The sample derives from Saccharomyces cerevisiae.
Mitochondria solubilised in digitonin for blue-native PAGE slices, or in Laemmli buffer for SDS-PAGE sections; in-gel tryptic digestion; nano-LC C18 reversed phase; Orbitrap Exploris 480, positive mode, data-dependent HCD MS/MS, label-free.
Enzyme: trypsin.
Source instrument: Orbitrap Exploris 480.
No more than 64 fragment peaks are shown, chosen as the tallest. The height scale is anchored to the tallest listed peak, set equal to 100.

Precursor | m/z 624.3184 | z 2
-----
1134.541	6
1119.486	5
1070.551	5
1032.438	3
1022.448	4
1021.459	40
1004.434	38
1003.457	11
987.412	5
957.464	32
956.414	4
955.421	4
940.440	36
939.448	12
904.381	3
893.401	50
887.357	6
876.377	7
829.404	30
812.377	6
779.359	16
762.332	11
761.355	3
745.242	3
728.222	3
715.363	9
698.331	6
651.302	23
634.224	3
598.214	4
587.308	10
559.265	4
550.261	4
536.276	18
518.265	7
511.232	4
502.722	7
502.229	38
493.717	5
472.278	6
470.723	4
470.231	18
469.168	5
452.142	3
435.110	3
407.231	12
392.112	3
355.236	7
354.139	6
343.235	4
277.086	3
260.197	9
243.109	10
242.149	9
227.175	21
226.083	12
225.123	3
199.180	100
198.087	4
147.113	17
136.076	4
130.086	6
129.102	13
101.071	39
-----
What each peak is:
  147.113 y1 +K
  260.197 y2 +L
  407.231 y3 +M(ox)
  536.276 y4 +E
  651.302 y5 +D
  779.359 y6 +Q
  893.401 y7 +N
  1021.459 y8 +Q
  511.232 y8(2+)
  1134.541 y9 +I
  227.175 b2 +LI
  355.236 b3 +Q
  129.102 y1-18
  130.086 y1-17
  343.235 y3-64
  472.278 y4-64
  518.265 y4-18
  715.363 y6-64
  761.355 y6-18
  762.332 y6-17
  829.404 y7-64
  876.377 y7-17
  957.464 y8-64
  1003.457 y8-18
  1004.434 y8-17
  502.229 y8-18(2+)
  502.722 y8-17(2+)
  1070.551 y9-64
  559.265 y9-17(2+)
  199.180 a2
  242.149 IQ internal
  243.109 QN internal
  277.086 EM(ox) internal
  392.112 DEM(ox) internal
  101.071 imm Q
Assignment: LIQNQDEM(ox)LK
Assignment confidence: low, 50%
Runners-up: LIQNQDEM(ox)IK, low, 50%
The sequence fits with Ile and with Leu.